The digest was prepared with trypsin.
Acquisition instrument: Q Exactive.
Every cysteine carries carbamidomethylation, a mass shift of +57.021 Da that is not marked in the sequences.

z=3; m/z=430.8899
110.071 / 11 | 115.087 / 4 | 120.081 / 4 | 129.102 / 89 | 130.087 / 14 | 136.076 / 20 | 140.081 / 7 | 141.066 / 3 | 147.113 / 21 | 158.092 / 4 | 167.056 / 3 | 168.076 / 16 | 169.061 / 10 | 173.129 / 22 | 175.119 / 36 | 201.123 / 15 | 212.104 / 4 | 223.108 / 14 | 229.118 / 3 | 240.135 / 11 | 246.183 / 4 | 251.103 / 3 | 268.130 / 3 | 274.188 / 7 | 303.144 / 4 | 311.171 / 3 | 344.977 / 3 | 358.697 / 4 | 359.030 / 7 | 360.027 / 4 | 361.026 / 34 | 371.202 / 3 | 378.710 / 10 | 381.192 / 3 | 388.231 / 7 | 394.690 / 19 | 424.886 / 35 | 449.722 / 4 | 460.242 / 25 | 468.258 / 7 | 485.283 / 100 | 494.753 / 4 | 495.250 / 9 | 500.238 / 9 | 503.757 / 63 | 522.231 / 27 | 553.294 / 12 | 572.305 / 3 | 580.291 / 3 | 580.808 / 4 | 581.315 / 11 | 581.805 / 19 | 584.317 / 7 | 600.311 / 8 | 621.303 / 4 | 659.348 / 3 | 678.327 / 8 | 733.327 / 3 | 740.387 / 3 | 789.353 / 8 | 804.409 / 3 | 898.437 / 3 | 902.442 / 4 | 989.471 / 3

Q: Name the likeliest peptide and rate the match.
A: QGVSYRDPNVR - 99%

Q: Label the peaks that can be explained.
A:
m/z 485.283: y4
m/z 503.757: y8^2
m/z 175.119: y1
m/z 424.886: precursor-18^3
m/z 522.231: int SYRD
m/z 460.242: y7^2
m/z 136.076: imm. Y
m/z 581.805: y10^2
m/z 394.690: b7-18^2
m/z 168.076: b2-18
m/z 223.108: int SY-28
m/z 553.294: y9^2
m/z 378.710: y6^2
m/z 169.061: b2-17
m/z 500.238: b9-18^2
m/z 789.353: b7-17
m/z 600.311: y5
m/z 468.258: y4-17
m/z 274.188: y2
m/z 388.231: y3
m/z 158.092: a2
m/z 494.753: y8-18^2
m/z 902.442: y7-17
m/z 212.104: int PN
m/z 251.103: int SY
m/z 268.130: b3-17
m/z 311.171: int PNV
m/z 371.202: y3-17

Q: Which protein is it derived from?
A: glutamate synthase (NADH) (LOC101254281, A0A3Q7FKX4), residues 1712 to 1722.